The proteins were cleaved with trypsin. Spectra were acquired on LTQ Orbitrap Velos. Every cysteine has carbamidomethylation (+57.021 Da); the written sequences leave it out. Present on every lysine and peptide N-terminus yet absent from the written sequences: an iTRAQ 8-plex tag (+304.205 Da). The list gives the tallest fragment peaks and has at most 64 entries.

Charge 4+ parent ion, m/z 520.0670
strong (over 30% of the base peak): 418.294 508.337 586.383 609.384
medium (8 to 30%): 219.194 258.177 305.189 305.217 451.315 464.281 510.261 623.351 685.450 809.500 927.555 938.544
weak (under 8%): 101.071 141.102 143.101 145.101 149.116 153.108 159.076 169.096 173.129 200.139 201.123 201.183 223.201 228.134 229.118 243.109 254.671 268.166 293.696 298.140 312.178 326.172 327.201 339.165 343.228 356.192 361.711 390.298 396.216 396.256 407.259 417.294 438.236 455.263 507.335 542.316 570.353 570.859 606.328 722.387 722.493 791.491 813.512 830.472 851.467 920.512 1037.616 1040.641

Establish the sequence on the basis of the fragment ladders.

The precursor at m/z 520.0670, charge 4+, has a neutral mass of 2076.239 Da.

y series, read from the C-terminus, starting from water plus a proton (19.018):
y1 451.315: +432.297 = K(+304.21)
y2 508.337: +57.022 = G
y3 609.384: +101.047 = T
y5 809.500: +200.116 = a gap, perhaps L/I + S, or T + V
y6 938.544: +129.044 = E
y7 1037.616: +99.072 = V
Difference between MH+ and the last y ion: 1039.63 = a stretch of undetermined residues

b ions in order from the N-terminus, measured from a proton (1.007):
b1 418.294: +417.287 = L/I with the terminal +304.21
b3 586.383: +168.089 = a gap, perhaps A + P
b4 685.450: +99.067 = V
b5 813.512: +128.062 = Q
b6 927.555: +114.043 = N
b7 1040.641: +113.086 = L/I

The steps fix L[gap 168.089]VQNLVE[gap 200.116]TGK, where a mass stands for residues that they leave open. L stands for leucine or isoleucine, which have the same mass.

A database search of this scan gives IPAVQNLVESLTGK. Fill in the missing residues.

- PA: calculated 168.090, observed 168.089
- SL: calculated 200.116, observed 200.116
Total: 2076.240 Da calculated, 2076.239 Da from the precursor.

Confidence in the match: high, 99%
Peak annotations: 101.07 = Q immonium, 141.10 = internal-PA-CO, 159.08 = internal-TG, 169.10 = internal-PA, 173.13 = internal-SL-CO, 200.14 = internal-VQ-CO, 201.12 = internal-SL, 228.13 = internal-VQ, 229.12 = internal-VE, 243.11 = internal-QN, 254.67 = y(2)^2+, 268.17 = internal-PAV, 327.20 = internal-NLV, 356.19 = internal-QNL, 390.30 = a(1), 418.29 = b(1), 451.32 = y(1), 508.34 = y(2), 510.26 = internal-PAVQN, 586.38 = b(3), 609.38 = y(3), 623.35 = internal-PAVQNL, 685.45 = b(4), 791.49 = y(5)-H2O, 809.50 = y(5), 813.51 = b(5), 830.47 = y(13)^2+, 927.56 = b(6), 938.54 = y(6), 1037.62 = y(7), 1040.64 = b(7)